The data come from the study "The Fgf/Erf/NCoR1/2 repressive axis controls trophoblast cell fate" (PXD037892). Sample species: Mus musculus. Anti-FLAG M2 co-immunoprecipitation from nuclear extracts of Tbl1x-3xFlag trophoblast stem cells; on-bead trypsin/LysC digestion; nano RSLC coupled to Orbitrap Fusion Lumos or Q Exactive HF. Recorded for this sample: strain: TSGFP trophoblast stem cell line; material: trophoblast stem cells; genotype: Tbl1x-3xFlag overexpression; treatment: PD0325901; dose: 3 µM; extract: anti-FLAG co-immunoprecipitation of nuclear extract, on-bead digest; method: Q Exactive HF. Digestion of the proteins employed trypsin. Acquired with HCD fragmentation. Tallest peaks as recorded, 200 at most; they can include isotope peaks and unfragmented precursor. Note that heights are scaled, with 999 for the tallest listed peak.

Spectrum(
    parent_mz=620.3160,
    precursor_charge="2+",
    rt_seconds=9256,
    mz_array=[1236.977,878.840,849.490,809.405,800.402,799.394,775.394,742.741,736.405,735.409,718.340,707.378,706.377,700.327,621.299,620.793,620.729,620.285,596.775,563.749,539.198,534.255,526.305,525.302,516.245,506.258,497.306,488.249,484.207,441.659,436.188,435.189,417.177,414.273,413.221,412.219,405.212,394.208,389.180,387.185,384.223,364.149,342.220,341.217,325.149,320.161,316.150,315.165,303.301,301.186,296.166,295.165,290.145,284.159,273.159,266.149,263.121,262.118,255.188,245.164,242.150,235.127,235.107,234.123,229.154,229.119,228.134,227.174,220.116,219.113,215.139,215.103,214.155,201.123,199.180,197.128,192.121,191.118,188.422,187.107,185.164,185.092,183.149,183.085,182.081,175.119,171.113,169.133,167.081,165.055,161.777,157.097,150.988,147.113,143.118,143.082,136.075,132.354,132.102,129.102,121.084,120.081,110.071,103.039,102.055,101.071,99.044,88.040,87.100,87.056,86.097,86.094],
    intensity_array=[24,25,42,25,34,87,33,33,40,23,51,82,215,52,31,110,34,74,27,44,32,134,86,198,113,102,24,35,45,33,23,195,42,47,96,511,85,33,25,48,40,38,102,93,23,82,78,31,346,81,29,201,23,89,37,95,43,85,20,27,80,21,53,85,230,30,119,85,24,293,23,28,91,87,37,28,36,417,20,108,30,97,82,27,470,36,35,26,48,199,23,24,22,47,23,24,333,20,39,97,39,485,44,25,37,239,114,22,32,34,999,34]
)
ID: AFTDVPSVQIY (confidence 99%)
Calculated mass: 1238.6183 Da; Share of listed intensity explained: 67%; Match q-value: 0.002; Protein match: CLIP-associating protein 2 (Clasp2, Q8BRT1); Location: 79-89; Measured neutral mass: 1238.617 Da; Peptide ends: one end was not made by the enzyme
Ions assigned:
y(1) +Y 182.081
y(2) +I 295.165
y(6) 706.377
b(2) +AF 219.113
b(3) +T 320.161
b(4) +D 435.189
b(5) +V 534.255
b(7) +PS 718.340
y(3)-H2O 405.212
b(4)-H2O 417.177
b(5)-H2O 516.245
b(7)-H2O 700.327
b(8)-H2O 799.394
a(2) 191.118
a(5) 506.258
internal PS-CO 157.097
internal PS-H2O 167.081
internal VP-CO 169.133
internal PS 185.092
internal SV 187.107
internal VP 197.128
internal QI-CO 214.155
internal DV 215.103
internal VQ 228.134
internal QI 242.150
internal VPS-H2O 266.149
internal VPS 284.159
internal SVQ 315.165
internal TDV 316.150
internal VQI 341.217
internal FTD 364.149
internal PSVQ 412.219
internal PSVQI 525.302
Imm-L/I 86.097
Imm-D 88.040
Imm-Q 101.071
Imm-F 120.081
Imm-Y 136.075
Imm-L/I isotope 87.100
Imm-F isotope 121.084
y(1) isotope 183.085
a(2) isotope 192.121
b(2) isotope 220.116
y(2) isotope 296.166
internal PSVQ isotope 413.221
b(4) isotope 436.188
internal PSVQI isotope 526.305
y(6) isotope 707.378
b(8)-H2O isotope 800.402